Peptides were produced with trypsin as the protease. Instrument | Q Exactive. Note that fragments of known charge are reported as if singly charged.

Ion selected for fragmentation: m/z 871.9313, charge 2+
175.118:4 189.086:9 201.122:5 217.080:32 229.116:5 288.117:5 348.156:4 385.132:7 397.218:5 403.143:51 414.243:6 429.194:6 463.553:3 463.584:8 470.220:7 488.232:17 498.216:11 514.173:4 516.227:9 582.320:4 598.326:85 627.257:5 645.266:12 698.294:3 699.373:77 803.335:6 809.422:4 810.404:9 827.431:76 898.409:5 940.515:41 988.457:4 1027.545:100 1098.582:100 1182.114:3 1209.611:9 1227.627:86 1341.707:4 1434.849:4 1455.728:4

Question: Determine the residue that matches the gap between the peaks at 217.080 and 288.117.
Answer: Gap 71.037: alanine (A), residue mass 71.037.

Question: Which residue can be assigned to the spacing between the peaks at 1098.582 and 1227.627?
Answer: The residue matching the gap of 129.045 is glutamate (E), residue mass 129.043.

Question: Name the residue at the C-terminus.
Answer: Arginine (R).

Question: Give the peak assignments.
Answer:
y1 175.118
y4 414.243
y6 598.326
y7 699.373
y8 827.431
y9 940.515
y10 1027.545
y11 1098.582
y12 1227.627
y14 1455.728
b2 217.080
b3 288.117
b4 403.143
b5 516.227
b6 645.266
b8 803.335
y4-17 397.218
y8-18 809.422
y8-17 810.404
y12-18 1209.611
b4-18 385.132
b5-18 498.216
b6-18 627.257
b7-18 698.294
b9-18 898.409
a2 189.086
a5 488.232
int(SL) 201.122
int(DI) 229.116
int(EADI) 429.194

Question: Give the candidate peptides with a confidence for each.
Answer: SEADIEASLQTPSPAAR
Estimated probability: 0.99

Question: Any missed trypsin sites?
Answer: None present.

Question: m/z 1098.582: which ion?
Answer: For m/z 1098.582, the assignment is y11: the last 11 residues (ASLQTPSPAAR), charge 1+.